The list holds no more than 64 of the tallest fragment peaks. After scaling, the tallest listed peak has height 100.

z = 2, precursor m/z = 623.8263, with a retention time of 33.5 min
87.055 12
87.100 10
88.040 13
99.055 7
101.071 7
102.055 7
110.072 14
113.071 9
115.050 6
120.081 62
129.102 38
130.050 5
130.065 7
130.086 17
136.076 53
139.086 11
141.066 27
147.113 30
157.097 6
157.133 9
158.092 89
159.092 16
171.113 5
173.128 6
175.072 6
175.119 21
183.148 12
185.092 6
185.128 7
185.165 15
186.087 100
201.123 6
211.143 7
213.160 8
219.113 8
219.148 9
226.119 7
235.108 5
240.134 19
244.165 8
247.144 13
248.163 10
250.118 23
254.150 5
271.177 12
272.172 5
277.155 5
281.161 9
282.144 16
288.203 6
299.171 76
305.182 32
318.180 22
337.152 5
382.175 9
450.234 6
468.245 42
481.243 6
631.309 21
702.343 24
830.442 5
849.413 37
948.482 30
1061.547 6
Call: NAIVFAYYGTK [0.99]
Formula: C60H87N13O16 | Share of listed intensity explained: 73% | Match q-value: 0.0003 | Source protein: RHO1 GDP-GTP exchange protein 1 (ROM1, P53046) | Position in protein: 780-790
Assigned peaks: 186.087 [b2], 158.092 [a2], 299.171 [b3], 120.081 [immonium F], 136.076 [immonium Y], 468.245 [y4], 129.102 [y1-H2O], 849.413 [y7], 305.182 [y3], 948.482 [y8], 147.113 [y1], 702.343 [y6], 318.180 [internal-VFA], 631.309 [y5], 130.086 [y1-NH3], 282.144 [b3-NH3], 185.165 [internal-IV-CO], 247.144 [internal-VF], 87.055 [a1], 271.177 [a3], 248.163 [y2], 382.175 [internal-FAY], 157.133 [internal-AI-CO], 219.148 [internal-VF-CO], 281.161 [b3-H2O], 219.113 [internal-FA], 213.160 [internal-IV], 185.128 [internal-AI], 481.243 [internal-VFAY], 450.234 [y4-H2O], 235.108 [internal-AY]

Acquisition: Species: Saccharomyces cerevisiae. The study maps sites on the H3K79 methyltransferase Dot1p that are phosphorylated by the MAP kinase Hog1p, using in vitro kinase assays with dead-kinase controls (Hog1p-K52R, Hog1p-D144A) to rule out co-purified kinases. This entry holds one run: Dot1p purified from a yeast hog1 slt2 double-knockout strain. Experimental condition: material: purified Dot1p protein (gel band). Protease for the digest: trypsin. The data come from Q Exactive HF.